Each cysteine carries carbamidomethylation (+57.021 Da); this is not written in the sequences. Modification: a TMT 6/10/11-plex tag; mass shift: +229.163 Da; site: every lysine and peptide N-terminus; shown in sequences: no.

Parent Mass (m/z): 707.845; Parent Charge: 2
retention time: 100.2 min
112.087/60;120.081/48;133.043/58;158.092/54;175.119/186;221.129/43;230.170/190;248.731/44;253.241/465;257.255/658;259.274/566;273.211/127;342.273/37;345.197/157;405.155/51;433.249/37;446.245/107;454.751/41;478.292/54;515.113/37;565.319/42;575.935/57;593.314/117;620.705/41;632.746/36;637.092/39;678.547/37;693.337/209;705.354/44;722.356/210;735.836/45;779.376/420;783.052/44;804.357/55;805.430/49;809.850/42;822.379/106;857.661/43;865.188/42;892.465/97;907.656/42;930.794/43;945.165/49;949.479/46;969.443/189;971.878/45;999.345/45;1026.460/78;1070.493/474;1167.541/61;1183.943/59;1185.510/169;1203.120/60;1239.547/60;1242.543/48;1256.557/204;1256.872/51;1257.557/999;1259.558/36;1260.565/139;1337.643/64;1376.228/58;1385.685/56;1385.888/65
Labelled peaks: y1 at 175.119, y6 at 693.337, y7 at 822.379, y8 at 969.443, y9 at 1070.493, b1 at 345.197, b2 at 446.245, b3 at 593.314, b4 at 722.356, b5 at 779.376, b6 at 892.465, y1-NH3 at 158.092, y3-NH3 at 405.155, a3 at 565.319, imm(R-NH3) at 112.087, imm(F) at 120.081, imm(C(cam)) at 133.043, tag ion at 230.170
Best hit: DTFEGLTCSR
Conf.: 99%
Alternative assignments: -
Molecular formula: C56[13C]4H96N15[15N]O21S
Theoretical neutral mass: 1413.6761 Da
Matched intensity: 35%
Bond coverage: 7 of 9
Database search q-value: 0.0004
Protein: Laminin, alpha 3/5 (MGAL_10B077704, A0A8B6G9Q8)
Location: 672-681
Protein's organism: Mytilus galloprovincialis
Measured neutral mass: 1413.675 Da
Stretches of unproven order: T7-S9

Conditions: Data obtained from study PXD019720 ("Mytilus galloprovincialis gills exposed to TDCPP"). Sample organism: Mytilus galloprovincialis. Digestion of the proteins employed trypsin. Recorded on LTQ Orbitrap Elite.